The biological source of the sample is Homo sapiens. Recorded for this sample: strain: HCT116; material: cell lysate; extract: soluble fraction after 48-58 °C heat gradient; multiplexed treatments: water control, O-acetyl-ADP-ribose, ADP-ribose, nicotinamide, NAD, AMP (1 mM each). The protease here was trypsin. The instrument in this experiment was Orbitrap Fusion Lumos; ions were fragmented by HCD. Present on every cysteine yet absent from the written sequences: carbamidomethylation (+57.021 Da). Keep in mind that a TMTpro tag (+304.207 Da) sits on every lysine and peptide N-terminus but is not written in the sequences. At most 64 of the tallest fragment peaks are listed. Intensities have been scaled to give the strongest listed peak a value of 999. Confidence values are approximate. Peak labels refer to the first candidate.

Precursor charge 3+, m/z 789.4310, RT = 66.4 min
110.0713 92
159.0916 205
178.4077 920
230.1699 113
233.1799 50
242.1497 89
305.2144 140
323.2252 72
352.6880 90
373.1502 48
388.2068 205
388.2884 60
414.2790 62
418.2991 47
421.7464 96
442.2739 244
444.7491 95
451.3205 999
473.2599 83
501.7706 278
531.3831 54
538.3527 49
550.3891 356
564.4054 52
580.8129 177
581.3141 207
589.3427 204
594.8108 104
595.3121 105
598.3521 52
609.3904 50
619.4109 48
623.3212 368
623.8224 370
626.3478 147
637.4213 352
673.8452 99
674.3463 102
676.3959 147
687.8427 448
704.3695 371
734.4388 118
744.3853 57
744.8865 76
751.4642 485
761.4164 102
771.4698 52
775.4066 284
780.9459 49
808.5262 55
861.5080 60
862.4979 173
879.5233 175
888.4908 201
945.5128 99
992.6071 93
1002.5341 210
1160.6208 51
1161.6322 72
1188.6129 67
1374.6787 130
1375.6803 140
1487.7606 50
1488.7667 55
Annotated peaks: y1 +K = 451.3205 | y2 +V = 550.3891 | y3 +S = 637.4213 | y4 +N = 751.4642 | y5 +Q = 879.5233 | y6 +L = 992.6071 | b1 +H = 442.2739 | b2 +F = 589.3427 | b3 +N[Deamidated] = 704.3695 | b3²⁺ = 352.6880 | b4 +A = 775.4066 | b4²⁺ = 388.2068 | b5 +L = 888.4908 | b5²⁺ = 444.7491 | b6 +G = 945.5128 | b6²⁺ = 473.2599 | b7 +G = 1002.5341 | b7²⁺ = 501.7706 | b8 +W = 1188.6129 | b8²⁺ = 594.8108 | b9²⁺ +G = 623.3212 | b10 +E = 1374.6787 | b10²⁺ = 687.8427 | b11 +L = 1487.7606 | b11²⁺ = 744.3853 | y3-H2O = 619.4109 | y4-NH3 = 734.4388 | y5-H2O = 861.5080 | y5-NH3 = 862.4979 | a1 = 414.2790 | a8 = 1160.6208 | int LQ = 242.1497 | int WGE = 373.1502 | immonium H = 110.0713 | immonium W = 159.0916 | cleaved tag = 305.2144 | b8²⁺+i = 595.3121 | b9²⁺+i = 623.8224 | b11²⁺+i = 744.8865 | a8+i = 1161.6322 | b10+i = 1375.6803 | b11+i = 1488.7667
Peptide call: HFN[Deamidated]ALGGWGELQNSVK [confident, 99%]
Modifications: deamidation on N3
Monoisotopic mass: 2365.2676 Da
Residues the ladder does not order: none